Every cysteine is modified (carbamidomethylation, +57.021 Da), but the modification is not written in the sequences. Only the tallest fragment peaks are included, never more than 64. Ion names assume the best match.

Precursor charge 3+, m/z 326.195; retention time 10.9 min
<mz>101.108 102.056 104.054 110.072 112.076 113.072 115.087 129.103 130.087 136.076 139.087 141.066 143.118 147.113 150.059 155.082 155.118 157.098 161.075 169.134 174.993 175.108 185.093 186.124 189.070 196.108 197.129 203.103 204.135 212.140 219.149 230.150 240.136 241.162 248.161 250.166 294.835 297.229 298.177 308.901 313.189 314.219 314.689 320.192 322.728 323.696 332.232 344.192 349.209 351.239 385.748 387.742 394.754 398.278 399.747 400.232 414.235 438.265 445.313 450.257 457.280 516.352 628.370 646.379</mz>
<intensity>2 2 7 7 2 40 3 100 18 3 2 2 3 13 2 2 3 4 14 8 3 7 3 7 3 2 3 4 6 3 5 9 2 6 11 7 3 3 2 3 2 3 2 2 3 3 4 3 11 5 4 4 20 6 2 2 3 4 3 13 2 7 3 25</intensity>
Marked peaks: 147.113 (y1+ +K) | 248.161 (y2+ +T) | 349.209 (y3+ +T) | 175.108 (y3++) | 450.257 (y4+ +T) | 646.379 (y6+ +PV) | 323.696 (y6++) | 387.742 (y7++ +K) | 438.265 (y8++ +T) | 203.103 (b2+ +TT) | 628.370 (b6+) | 314.689 (b6++) | 129.103 (y1-H2O+) | 130.087 (y1-NH3+) | 230.150 (y2-H2O+) | 185.093 (b2-H2O+) | 313.189 (b3-H2O+) | 157.098 (b3-H2O++) | 320.192 (precursor-H2O+++) | 298.177 (int(PVT)) | 101.108 (imm K)
Suggested sequence: TTKPVTTTK
Chance of being right: 99%
Runners-up: nothing close
Monoisotopic mass: 975.5601 Da
Share of listed intensity explained: 52%
Cleavages seen: 7 of 8
Source protein: Collagen alpha-3(VI) chain (COL6A3, P12111)
Organism: Homo sapiens

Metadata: Organism of origin: Homo sapiens. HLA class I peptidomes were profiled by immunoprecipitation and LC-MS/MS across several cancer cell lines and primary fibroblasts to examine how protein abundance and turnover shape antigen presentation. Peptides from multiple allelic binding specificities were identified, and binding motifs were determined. MS/MS fragmentation: HCD.